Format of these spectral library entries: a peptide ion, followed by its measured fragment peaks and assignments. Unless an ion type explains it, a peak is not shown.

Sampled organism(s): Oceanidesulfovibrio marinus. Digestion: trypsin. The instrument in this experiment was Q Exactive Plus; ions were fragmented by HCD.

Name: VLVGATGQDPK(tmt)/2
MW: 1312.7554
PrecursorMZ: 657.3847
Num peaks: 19
185.164 21 a_2
213.159 37 b_2
228.134 8 internal VGA
230.113 4 internal GAT
230.170 10 intact tag
270.181 4 internal LVG
329.181 3 internal VGAT
341.217 8 internal LVGA
376.275 7 y_1
402.161 4 internal TGQD
473.328 100 y_2
542.302 3 y_9-H2O²⁺
551.307 4 y_9²⁺
588.354 12 y_3
716.414 3 y_4
773.434 14 y_5
874.481 11 y_6
1002.541 9 y_8
1101.604 3 y_9
Probability: 0.99

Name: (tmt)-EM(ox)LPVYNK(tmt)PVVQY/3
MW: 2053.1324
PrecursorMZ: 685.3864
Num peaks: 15
136.076 66 immonium Y
182.081 20 y_1
230.170 86 intact tag
292.129 51 y_2-H2O
293.113 37 y_2-NH3
296.197 22 internal PVV
310.139 22 y_2
506.247 21 b_2
605.328 27 y_5
619.331 57 b_3
635.371 16 internal YNK(tmt)
725.412 100 b_8²⁺
815.453 32 b_5
823.471 28 b_10²⁺
873.007 16 b_11²⁺
Probability: 0.99